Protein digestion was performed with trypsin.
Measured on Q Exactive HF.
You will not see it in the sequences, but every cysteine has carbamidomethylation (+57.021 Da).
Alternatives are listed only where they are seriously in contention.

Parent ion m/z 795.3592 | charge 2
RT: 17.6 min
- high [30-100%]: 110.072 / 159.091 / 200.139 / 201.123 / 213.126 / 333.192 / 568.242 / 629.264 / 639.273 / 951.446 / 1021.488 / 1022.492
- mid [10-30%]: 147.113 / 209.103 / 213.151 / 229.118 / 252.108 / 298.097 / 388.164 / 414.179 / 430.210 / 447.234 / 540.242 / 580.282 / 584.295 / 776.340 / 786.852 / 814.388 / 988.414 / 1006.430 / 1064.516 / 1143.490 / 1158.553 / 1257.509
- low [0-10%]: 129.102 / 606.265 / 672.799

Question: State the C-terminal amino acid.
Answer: K, that is, lysine.

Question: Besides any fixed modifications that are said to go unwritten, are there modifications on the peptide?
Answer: No, none to report.

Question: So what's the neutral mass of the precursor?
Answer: Applying (m/z − 1.00728) × 2 yields 1588.704 Da.

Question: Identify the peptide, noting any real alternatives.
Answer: DISDHAHTEHNWK (secure)

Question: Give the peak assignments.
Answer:
y1	147.113
y2	333.192
y3	447.234
y4	584.295
y6	814.388
y7	951.446
y8	1022.492
y9++	580.282
b2	229.118
b5	568.242
b6	639.273
b7	776.340
b9	1006.430
b10	1143.490
b11	1257.509
b11++	629.264
y1-H2O	129.102
y3-NH3	430.210
y11-NH3++	672.799
b9-H2O	988.414
a2	201.123
a5	540.242
precursor-NH3++	786.852
HA internal	209.103
HN internal	252.108
imm. H	110.072
imm. W	159.091

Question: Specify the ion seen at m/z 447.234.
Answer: The ion at m/z 447.234 is y3, corresponding to the last 3 residues (NWK), charge 1+.

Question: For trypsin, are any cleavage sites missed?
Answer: No site was missed.

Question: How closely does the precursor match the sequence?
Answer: By calculation the m/z is 795.3582, which means an error of +1.2 ppm.

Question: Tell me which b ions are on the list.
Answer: b2, b5, b6, b7, b9, b10 and b11.